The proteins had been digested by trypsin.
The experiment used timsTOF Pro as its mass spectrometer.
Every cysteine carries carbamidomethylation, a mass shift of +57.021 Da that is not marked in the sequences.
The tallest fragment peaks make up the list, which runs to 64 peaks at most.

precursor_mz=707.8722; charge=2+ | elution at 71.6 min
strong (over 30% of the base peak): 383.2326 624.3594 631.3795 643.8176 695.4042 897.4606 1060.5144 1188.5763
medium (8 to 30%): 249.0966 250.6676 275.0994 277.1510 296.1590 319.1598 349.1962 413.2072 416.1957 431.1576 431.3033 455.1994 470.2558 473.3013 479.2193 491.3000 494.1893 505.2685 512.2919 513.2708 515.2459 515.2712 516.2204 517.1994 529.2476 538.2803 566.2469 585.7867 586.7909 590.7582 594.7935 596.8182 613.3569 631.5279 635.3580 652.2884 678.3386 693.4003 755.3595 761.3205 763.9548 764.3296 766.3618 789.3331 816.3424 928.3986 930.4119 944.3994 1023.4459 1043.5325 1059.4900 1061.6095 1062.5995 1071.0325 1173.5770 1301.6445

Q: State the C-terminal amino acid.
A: L/I (leucine or isoleucine).

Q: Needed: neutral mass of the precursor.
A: Computed: 1413.730 Da. Method: (m/z − 1.00728) × 2.

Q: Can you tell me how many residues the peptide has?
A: Its length is 12 residues.

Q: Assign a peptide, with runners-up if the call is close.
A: LLQYSDALEHLL
Est. probability: 99%

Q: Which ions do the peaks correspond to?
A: {"b10 2+": 585.7867, "y10 2+": 594.7935, "y5": 624.3594, "y6": 695.4042, "y8": 897.4606, "y9": 1060.5144, "y10": 1188.5763, "y11": 1301.6445}

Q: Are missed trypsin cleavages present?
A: No site was missed.